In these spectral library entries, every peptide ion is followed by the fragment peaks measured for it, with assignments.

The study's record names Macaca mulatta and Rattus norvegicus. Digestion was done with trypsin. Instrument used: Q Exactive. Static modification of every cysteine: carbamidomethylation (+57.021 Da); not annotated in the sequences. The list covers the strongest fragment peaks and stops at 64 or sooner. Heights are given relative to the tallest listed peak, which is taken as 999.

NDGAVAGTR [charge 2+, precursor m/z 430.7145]
add_peak(66.623, 49); add_peak(70.066, 156); add_peak(72.081, 85) = Imm-V;
add_peak(73.047, 46); add_peak(75.000, 85); add_peak(84.045, 70);
add_peak(84.081, 364); add_peak(86.097, 303); add_peak(87.056, 227) = a1;
add_peak(88.040, 313) = Imm-D; add_peak(91.057, 157); add_peak(98.984, 999);
add_peak(129.102, 456); add_peak(131.081, 60); add_peak(147.112, 170);
add_peak(149.044, 38); add_peak(167.055, 67); add_peak(168.981, 40);
add_peak(175.118, 194) = y1; add_peak(185.054, 50); add_peak(202.082, 172) = a2;
add_peak(208.952, 305); add_peak(210.949, 208); add_peak(213.050, 47) = b2-NH3;
add_peak(226.116, 45); add_peak(230.077, 321) = b2; add_peak(240.132, 46);
add_peak(244.092, 47) = internal DGA; add_peak(255.145, 136); add_peak(287.097, 153) = b3;
add_peak(333.188, 165) = y3; add_peak(342.020, 63); add_peak(359.027, 160);
add_peak(359.237, 62); add_peak(360.028, 507); add_peak(361.023, 326);
add_peak(404.224, 424) = y4; add_peak(412.231, 50); add_peak(413.222, 42);
add_peak(503.292, 444) = y5; add_peak(574.324, 55) = y6; add_peak(618.291, 51);
add_peak(631.349, 394) = y7; add_peak(746.373, 82) = y8; add_peak(756.361, 140)
Probability: 99%

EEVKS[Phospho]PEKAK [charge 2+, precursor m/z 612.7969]
add_peak(97.487, 23); add_peak(102.055, 23) = a1; add_peak(112.050, 16);
add_peak(129.102, 999) = y1-H2O; add_peak(130.086, 85) = y1-NH3; add_peak(147.113, 162) = y1;
add_peak(153.102, 19); add_peak(175.119, 56); add_peak(182.129, 20);
add_peak(200.139, 321) = y2-H2O; add_peak(218.150, 165) = y2; add_peak(228.171, 130);
add_peak(231.098, 95) = a2; add_peak(241.081, 61) = b2-H2O; add_peak(259.092, 211) = b2;
add_peak(269.161, 82); add_peak(296.124, 19); add_peak(312.154, 21);
add_peak(340.151, 17) = b3-H2O; add_peak(346.243, 86) = y3; add_peak(355.198, 28) = internal PEK;
add_peak(357.066, 27); add_peak(358.161, 25) = b3; add_peak(385.230, 22) = y7-H3PO4(2+);
add_peak(408.223, 20); add_peak(424.218, 63); add_peak(434.218, 61) = y7(2+);
add_peak(434.765, 70) = y8-H3PO4(2+); add_peak(448.218, 97); add_peak(464.211, 68);
add_peak(481.748, 27); add_peak(483.754, 46) = y8(2+); add_peak(490.281, 16);
add_peak(490.761, 17) = b9-H3PO4(2+); add_peak(495.254, 20); add_peak(513.280, 20);
add_peak(514.259, 18); add_peak(515.293, 591); add_peak(519.253, 21);
add_peak(537.265, 62); add_peak(545.795, 51); add_peak(554.329, 27) = y5-H2O;
add_peak(554.716, 18); add_peak(554.803, 333); add_peak(563.809, 362) = prec-H3PO4(2+);
add_peak(572.259, 17); add_peak(572.340, 272) = y5; add_peak(603.791, 137) = prec-H2O(2+);
add_peak(623.349, 68); add_peak(624.339, 21); add_peak(641.363, 286) = y6-H3PO4;
add_peak(659.367, 48); add_peak(660.291, 140); add_peak(739.335, 68) = y6;
add_peak(769.458, 106) = y7-H3PO4; add_peak(858.244, 16); add_peak(858.393, 257);
add_peak(867.426, 17) = y7; add_peak(868.545, 16); add_peak(909.432, 19);
add_peak(927.415, 255); add_peak(944.483, 17); add_peak(962.492, 28);
add_peak(980.500, 21) = b9-H3PO4
Probability: 99%

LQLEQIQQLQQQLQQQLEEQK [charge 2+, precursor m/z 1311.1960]
add_peak(242.148, 985) = b2; add_peak(353.181, 223) = internal QLE-H2O; add_peak(355.231, 263) = b3;
add_peak(370.210, 257); add_peak(371.190, 853) = internal QLE; add_peak(386.202, 333) = y3-H2O;
add_peak(466.263, 213) = b4-H2O; add_peak(481.233, 310); add_peak(484.276, 319) = b4;
add_peak(498.267, 223) = internal QIQQ; add_peak(533.255, 333) = y4; add_peak(594.321, 291) = b5-H2O;
add_peak(595.307, 271) = b5-NH3; add_peak(612.335, 999) = b5; add_peak(646.337, 642) = y5;
add_peak(725.419, 322) = b6; add_peak(740.392, 320); add_peak(774.399, 279) = y6;
add_peak(785.747, 207); add_peak(853.473, 268) = b7; add_peak(885.432, 300) = y7-NH3;
add_peak(902.456, 354) = y7; add_peak(1013.494, 591) = y8-NH3; add_peak(1031.512, 233);
add_peak(1143.595, 770) = y9; add_peak(1254.641, 276) = y20(2+); add_peak(1256.545, 240);
add_peak(1271.640, 396) = y10; add_peak(1307.571, 624); add_peak(1399.692, 375) = y11;
add_peak(1527.753, 377) = y12; add_peak(1640.849, 712) = y13; add_peak(1751.875, 290) = y14-NH3;
add_peak(1768.907, 300) = y14; add_peak(1769.911, 365) = y14 13C; add_peak(1879.954, 300) = y15-NH3;
add_peak(1897.949, 313); add_peak(2011.094, 274)
Probability: 99%

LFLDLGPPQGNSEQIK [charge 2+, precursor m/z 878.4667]
add_peak(129.102, 313) = y1-H2O; add_peak(130.086, 103) = y1-NH3; add_peak(136.075, 120);
add_peak(137.008, 128); add_peak(147.112, 126) = y1; add_peak(155.081, 100) = internal GP;
add_peak(168.980, 50); add_peak(171.112, 41) = internal LG; add_peak(175.118, 101);
add_peak(183.148, 36); add_peak(201.123, 76) = internal LD-CO; add_peak(215.138, 80);
add_peak(226.118, 44) = internal PQ; add_peak(229.117, 96) = internal LD; add_peak(233.164, 397) = a2;
add_peak(243.133, 49); add_peak(244.166, 73); add_peak(261.159, 557) = b2;
add_peak(272.170, 79); add_peak(286.138, 129) = internal DLG; add_peak(300.156, 44);
add_peak(318.141, 92); add_peak(329.221, 92); add_peak(342.202, 192) = internal LDL;
add_peak(371.228, 46) = y3-NH3; add_peak(374.240, 36) = b3; add_peak(376.185, 258) = internal FLD;
add_peak(399.223, 48) = internal LDLG; add_peak(433.205, 37); add_peak(444.248, 43);
add_peak(489.268, 284) = b4; add_peak(501.263, 43); add_peak(518.295, 82);
add_peak(546.292, 100); add_peak(549.281, 342) = y10(2+); add_peak(604.324, 99) = y5;
add_peak(718.372, 49) = y6; add_peak(775.391, 177) = y7; add_peak(838.369, 115);
add_peak(843.451, 72); add_peak(886.427, 130) = y8-NH3; add_peak(944.492, 86);
add_peak(951.434, 115); add_peak(958.460, 45); add_peak(1000.503, 301) = y9;
add_peak(1008.472, 44); add_peak(1015.420, 32); add_peak(1057.545, 38);
add_peak(1072.520, 40); add_peak(1080.534, 38) = y10-NH3; add_peak(1097.554, 999) = y10;
add_peak(1123.487, 106); add_peak(1124.486, 207); add_peak(1136.550, 40);
add_peak(1137.545, 43) = y11-NH3; add_peak(1154.575, 724) = y11; add_peak(1201.624, 44);
add_peak(1202.624, 79); add_peak(1267.650, 157) = y12; add_peak(1272.666, 92);
add_peak(1284.600, 35); add_peak(1288.579, 85); add_peak(1382.680, 150) = y13;
add_peak(1496.800, 36)
Probability: 99%

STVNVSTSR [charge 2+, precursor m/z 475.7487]
add_peak(66.278, 84); add_peak(67.421, 49); add_peak(70.066, 183);
add_peak(72.081, 999) = Imm-V; add_peak(74.061, 97) = Imm-T; add_peak(84.045, 78);
add_peak(84.081, 234); add_peak(86.097, 452); add_peak(101.071, 101);
add_peak(102.038, 54); add_peak(102.055, 81); add_peak(116.070, 91);
add_peak(129.102, 413); add_peak(130.086, 104); add_peak(143.080, 94);
add_peak(147.112, 391); add_peak(159.112, 79); add_peak(161.091, 90) = a2;
add_peak(171.076, 81) = b2-H2O; add_peak(173.074, 320); add_peak(175.118, 231) = y1;
add_peak(185.091, 73); add_peak(189.086, 259) = b2; add_peak(201.069, 69);
add_peak(214.118, 76); add_peak(215.102, 332); add_peak(215.138, 82);
add_peak(225.122, 56); add_peak(233.112, 61); add_peak(243.132, 55);
add_peak(260.196, 81); add_peak(261.199, 192); add_peak(270.143, 93) = b3-H2O;
add_peak(283.182, 106); add_peak(307.142, 101); add_peak(311.178, 232);
add_peak(329.187, 58); add_peak(360.233, 192); add_peak(362.245, 196);
add_peak(450.228, 393) = y4; add_peak(457.280, 193); add_peak(549.297, 246) = y5;
add_peak(623.256, 177); add_peak(646.306, 54) = y6-NH3; add_peak(663.338, 538) = y6;
add_peak(762.406, 104) = y7; add_peak(763.386, 84)
Probability: 99%